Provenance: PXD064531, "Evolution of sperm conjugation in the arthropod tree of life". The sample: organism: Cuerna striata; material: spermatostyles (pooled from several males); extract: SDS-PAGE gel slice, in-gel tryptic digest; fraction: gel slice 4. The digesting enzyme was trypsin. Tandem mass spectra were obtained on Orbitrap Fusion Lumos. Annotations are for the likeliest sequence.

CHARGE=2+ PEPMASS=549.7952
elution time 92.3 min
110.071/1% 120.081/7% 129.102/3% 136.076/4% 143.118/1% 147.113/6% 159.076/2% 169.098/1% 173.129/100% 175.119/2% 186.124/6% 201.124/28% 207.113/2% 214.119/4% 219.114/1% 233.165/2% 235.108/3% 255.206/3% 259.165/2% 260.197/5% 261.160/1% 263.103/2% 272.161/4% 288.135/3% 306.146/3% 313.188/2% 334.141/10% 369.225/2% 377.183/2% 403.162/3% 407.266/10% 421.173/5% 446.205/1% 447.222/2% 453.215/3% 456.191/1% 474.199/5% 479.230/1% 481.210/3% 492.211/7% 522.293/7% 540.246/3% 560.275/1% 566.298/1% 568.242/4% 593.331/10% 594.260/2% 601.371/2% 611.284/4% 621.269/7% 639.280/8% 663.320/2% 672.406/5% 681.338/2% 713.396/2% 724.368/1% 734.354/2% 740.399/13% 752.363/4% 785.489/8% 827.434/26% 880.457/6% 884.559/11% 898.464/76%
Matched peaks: 147.11: y1+ +K | 260.20: y2+ +I | 407.27: y3+ +F | 522.29: y4+ +D | 593.33: y5+ +A | 740.40: y6+ +F | 827.43: y7+ +S | 898.46: y8+ +A | 201.12: b2+ +SI | 272.16: b3+ +A | 129.10: y1-H2O+ | 880.46: y8-H2O+ | 173.13: a2+ | 159.08: internal-AS | 207.11: internal-SF-CO | 219.11: internal-FA | 233.17: internal-FI-CO | 235.11: internal-SF | 261.16: internal-FI | 263.10: internal-DF | 288.14: internal-ASF-H2O | 306.15: internal-ASF | 334.14: internal-FAD | 377.18: internal-ASFA | 421.17: internal-SFAD | 447.22: internal-ADFI | 481.21: internal-FADF | 120.08: immonium F
Suggested sequence: SIASFADFIK
Confidence: confident, 99%
Modifications: none | Chemical formula: C52H79N11O15 | Cleavages seen: 8 of 9 | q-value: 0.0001 | Protein: carbonyl reductase (NADPH) (g.25382, A0A1B6EX40) | Position in protein: 68-77 | Order taken from the database: S1-I2